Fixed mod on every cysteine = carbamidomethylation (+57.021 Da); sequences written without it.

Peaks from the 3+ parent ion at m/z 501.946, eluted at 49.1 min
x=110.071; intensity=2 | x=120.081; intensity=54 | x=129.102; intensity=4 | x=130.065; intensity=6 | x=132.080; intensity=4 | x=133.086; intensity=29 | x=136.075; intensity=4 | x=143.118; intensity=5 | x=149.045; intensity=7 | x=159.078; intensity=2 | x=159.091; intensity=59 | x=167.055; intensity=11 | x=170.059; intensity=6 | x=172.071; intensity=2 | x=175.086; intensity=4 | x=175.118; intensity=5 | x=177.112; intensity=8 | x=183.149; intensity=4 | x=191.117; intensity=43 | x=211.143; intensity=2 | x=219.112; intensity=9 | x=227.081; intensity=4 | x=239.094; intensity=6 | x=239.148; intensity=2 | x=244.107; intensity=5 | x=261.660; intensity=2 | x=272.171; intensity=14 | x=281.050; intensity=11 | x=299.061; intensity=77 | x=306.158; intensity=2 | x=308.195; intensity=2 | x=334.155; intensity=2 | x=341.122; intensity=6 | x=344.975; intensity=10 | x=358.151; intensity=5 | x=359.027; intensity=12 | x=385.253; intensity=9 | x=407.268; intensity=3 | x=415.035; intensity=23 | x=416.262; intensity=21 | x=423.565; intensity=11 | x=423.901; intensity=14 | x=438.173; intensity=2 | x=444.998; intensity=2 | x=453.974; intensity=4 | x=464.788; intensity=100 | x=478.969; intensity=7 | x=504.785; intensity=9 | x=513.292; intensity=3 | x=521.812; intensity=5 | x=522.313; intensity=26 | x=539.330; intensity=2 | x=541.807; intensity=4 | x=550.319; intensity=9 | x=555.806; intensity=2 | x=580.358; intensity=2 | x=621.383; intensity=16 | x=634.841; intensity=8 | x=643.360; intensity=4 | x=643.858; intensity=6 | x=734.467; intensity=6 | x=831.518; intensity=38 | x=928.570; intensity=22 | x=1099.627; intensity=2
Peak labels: 175.118 (y(1) +R), 272.171 (y(2) +P), 385.253 (y(3) +I), 522.313 (y(4) +H), 261.660 (y(4) 2+), 621.383 (y(5) +V), 734.467 (y(6) +I), 831.518 (y(7) +P), 416.262 (y(7) 2+), 928.570 (y(8) +P), 464.788 (y(8) 2+), 521.812 (y(9) 2+ +N), 1099.627 (y(10) +G), 550.319 (y(10) 2+), 643.360 (y(11) 2+ +W), 219.112 (b(2) +AF), 513.292 (y(9)-NH3 2+), 541.807 (y(10)-NH3 2+), 634.841 (y(11)-NH3 2+), 191.117 (a(2)), 172.071 (int(GN)), 183.149 (int(PI-CO)), 211.143 (int(PI)), 244.107 (int(WG)), 306.158 (int(FW-CO)), 308.195 (int(PPI)), 334.155 (int(FW)), 358.151 (int(WGN)), 110.071 (imm(H)), 120.081 (imm(F)), 159.091 (imm(W)), 643.858 (y(11) 2+ iso1)
Putative peptide: AFWGNPPIVHIPR, high
Elemental formula: C73H106N20O15; Explained intensity: 62%; Species: Homo sapiens

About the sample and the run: Taxon: Homo sapiens. Protein digestion was performed with trypsin. The data were collected using HCD fragmentation.